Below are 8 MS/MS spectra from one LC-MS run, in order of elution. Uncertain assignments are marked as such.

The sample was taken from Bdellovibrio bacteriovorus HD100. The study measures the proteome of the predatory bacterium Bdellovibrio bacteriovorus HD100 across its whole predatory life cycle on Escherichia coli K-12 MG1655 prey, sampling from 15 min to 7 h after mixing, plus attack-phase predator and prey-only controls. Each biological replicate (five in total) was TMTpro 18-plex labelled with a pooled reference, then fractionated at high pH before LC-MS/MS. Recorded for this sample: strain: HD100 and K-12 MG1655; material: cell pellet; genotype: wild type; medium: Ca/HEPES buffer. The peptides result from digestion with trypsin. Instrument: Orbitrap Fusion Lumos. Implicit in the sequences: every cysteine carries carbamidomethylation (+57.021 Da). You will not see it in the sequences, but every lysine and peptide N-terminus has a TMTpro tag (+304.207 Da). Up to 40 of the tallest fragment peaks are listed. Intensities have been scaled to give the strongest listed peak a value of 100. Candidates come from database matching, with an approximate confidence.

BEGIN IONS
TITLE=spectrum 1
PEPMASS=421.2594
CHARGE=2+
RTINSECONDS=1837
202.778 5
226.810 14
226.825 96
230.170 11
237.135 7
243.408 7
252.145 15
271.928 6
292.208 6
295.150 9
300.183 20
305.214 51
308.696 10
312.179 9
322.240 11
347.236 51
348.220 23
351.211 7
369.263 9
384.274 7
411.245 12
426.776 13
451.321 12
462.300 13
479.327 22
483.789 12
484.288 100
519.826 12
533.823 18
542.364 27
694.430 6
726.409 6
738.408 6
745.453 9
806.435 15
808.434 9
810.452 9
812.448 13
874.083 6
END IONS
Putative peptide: unknown

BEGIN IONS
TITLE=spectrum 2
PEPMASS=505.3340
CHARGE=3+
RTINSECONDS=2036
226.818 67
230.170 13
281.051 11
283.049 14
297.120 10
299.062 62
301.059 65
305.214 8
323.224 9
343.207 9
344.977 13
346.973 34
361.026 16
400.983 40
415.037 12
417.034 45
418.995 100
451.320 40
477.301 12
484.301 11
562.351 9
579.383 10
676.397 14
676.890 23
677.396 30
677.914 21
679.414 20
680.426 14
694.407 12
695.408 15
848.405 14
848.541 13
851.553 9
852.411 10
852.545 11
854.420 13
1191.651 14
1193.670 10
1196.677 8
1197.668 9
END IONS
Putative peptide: unassigned

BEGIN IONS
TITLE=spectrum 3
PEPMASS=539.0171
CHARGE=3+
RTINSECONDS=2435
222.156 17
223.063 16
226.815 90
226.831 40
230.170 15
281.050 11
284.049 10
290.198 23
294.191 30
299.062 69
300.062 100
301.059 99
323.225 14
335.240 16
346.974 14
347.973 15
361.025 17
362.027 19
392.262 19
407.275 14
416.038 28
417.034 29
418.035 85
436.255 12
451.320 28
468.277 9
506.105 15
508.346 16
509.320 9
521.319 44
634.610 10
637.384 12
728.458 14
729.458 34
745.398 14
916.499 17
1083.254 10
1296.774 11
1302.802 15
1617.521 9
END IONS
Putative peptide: unassigned

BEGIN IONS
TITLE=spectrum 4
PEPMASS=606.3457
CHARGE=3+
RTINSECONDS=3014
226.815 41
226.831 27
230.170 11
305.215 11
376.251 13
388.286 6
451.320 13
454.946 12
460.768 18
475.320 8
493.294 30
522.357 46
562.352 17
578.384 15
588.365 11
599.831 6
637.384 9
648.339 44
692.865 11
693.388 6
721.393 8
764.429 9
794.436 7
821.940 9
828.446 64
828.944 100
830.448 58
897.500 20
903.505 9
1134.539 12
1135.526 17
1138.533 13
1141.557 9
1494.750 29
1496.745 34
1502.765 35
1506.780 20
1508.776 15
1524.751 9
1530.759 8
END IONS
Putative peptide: AVAM[Oxidation]ARSGSSQK
Conf.: 80%
Also possible: another sequence or form (prob. 20%)
Fragment matches: 897.500 is y6, 460.768 is b6++, 562.352 is y2-NH3, 376.251 is b1, 451.320 is y1, 305.215 is whole tag, 764.429 is b5, 903.505 is b6-NH3, 475.320 is b2, 721.393 is y11++, 693.388 is b4

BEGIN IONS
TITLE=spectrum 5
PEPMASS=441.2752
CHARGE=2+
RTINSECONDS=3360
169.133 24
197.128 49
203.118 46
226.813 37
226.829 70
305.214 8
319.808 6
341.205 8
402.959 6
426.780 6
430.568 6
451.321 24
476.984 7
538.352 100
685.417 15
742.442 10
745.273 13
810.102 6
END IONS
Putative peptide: not identified

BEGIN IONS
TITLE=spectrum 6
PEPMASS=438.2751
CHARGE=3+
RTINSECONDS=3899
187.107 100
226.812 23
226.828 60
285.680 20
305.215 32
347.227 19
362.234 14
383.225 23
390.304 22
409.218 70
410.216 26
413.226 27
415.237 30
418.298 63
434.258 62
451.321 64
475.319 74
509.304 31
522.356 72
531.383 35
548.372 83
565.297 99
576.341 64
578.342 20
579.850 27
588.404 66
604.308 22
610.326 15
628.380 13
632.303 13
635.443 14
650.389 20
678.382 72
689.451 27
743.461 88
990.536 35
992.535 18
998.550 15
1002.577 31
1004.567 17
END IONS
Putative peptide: no peptide assigned

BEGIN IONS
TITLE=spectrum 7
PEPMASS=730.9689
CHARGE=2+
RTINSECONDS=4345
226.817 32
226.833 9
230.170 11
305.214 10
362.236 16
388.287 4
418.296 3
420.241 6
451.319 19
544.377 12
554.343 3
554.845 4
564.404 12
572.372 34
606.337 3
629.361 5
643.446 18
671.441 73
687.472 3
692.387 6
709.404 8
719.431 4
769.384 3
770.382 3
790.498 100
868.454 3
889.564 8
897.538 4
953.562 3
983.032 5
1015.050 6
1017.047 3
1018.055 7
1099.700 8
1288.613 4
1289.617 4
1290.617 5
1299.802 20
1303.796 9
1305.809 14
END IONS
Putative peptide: no peptide assigned

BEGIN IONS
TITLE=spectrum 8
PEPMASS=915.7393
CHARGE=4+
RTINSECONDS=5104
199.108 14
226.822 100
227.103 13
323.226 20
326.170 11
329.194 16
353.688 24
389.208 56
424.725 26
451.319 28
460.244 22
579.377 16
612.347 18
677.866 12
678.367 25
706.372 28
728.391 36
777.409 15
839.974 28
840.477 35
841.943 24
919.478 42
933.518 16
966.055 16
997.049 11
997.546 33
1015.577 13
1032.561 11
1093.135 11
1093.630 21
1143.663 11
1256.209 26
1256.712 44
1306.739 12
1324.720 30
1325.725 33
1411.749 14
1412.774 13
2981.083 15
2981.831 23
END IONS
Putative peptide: no reliable match